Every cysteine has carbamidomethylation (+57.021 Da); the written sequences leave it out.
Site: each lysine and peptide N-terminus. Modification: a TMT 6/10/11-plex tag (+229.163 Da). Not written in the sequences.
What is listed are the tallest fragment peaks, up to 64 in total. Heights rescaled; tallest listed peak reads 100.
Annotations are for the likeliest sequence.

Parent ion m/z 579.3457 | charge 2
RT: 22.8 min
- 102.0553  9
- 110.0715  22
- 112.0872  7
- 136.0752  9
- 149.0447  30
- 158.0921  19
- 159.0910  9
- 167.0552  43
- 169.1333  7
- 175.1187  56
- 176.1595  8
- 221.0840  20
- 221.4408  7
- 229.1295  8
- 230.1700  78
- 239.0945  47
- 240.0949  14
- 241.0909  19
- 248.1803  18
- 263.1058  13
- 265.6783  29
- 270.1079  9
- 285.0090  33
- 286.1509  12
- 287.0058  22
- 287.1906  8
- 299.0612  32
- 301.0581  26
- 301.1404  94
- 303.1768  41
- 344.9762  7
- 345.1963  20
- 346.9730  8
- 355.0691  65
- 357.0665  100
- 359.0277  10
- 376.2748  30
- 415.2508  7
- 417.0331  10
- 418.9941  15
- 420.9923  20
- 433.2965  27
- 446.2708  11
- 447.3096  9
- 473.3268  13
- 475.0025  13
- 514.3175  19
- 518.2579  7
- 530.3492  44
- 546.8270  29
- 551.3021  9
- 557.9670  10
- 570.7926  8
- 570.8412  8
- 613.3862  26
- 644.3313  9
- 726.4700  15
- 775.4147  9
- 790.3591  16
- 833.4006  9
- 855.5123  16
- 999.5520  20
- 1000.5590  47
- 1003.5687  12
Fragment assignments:
230.1700	intact tag
175.1187	y1
303.1768	y3
613.3862	b5
514.3175	b4
158.0921	y1-NH3
855.5123	b7
726.4700	b6
286.1509	y3-NH3
102.0553	imm E
287.1906	b1
229.1295	y2-NH3
415.2508	b3
112.0872	imm R-NH3
Suggested sequence: GGAVVLEGAR, almost certain
Mods: only the fixed ones | Formula: C47[13C]4H89N14[15N]O15 | Precursor mass error: +0.1 ppm | Backbone bonds with an ion: 7 of 9 | Specificity: one end was not made by the enzyme

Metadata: Sample: Oceanidesulfovibrio marinus. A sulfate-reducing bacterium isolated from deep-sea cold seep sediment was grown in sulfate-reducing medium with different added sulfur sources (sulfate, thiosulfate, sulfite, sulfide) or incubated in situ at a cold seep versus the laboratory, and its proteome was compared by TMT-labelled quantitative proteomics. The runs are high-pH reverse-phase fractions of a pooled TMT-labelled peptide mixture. Recorded for this sample: run type: fraction series; strain: CS1; material: cells. For digestion, trypsin was used. Instrument = Q Exactive Plus; fragmentation = HCD.